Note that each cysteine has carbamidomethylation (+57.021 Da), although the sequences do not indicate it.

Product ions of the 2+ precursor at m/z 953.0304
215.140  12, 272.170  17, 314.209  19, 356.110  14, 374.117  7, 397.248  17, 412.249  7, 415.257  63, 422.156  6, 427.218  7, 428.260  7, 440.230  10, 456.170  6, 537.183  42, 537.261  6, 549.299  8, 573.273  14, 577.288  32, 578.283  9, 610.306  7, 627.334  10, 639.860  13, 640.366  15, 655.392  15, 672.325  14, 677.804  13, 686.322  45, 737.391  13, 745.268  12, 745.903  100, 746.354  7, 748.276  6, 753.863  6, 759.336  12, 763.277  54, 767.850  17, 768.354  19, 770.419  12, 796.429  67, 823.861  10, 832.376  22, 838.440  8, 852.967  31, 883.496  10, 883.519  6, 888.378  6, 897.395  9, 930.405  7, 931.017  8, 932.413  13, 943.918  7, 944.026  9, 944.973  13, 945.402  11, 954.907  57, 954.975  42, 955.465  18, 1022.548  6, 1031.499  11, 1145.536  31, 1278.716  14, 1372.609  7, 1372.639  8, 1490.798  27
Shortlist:
- TVITPDPNLAIDQVGVPR | 0.99
Formula: C84H141N23O27; Precursor mass error: +5.0 ppm; Matched intensity: 42%; Cleavages seen: 10 of 17; Residues whose order the peaks leave open: T1-V2, P5-D6, P7-N8, L9-A10, Q13-V14, G15-V16, P17-R18
Matched peaks: 272.170 (y2); 428.260 (y4); 655.392 (y6); 770.419 (y7); 883.496 (y8); 1278.716 (y12); 639.860 (y12^2+); 1490.798 (y14); 745.903 (y14^2+); 796.429 (y15^2+); 852.967 (y16^2+); 314.209 (b3); 415.257 (b4); 627.334 (b6); 838.440 (b8); 1022.548 (b10); 737.391 (y14-NH3^2+); 397.248 (b4-H2O); 944.026 (parent-H2O^2+); 427.218 (internal ITPD); 640.366 (y12^2+ M+1)

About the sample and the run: Material from Adineta vaga was analysed. Recorded for this sample: material: whole animal soluble protein extract. The digesting enzyme was trypsin. Data acquired on timsTOF Pro.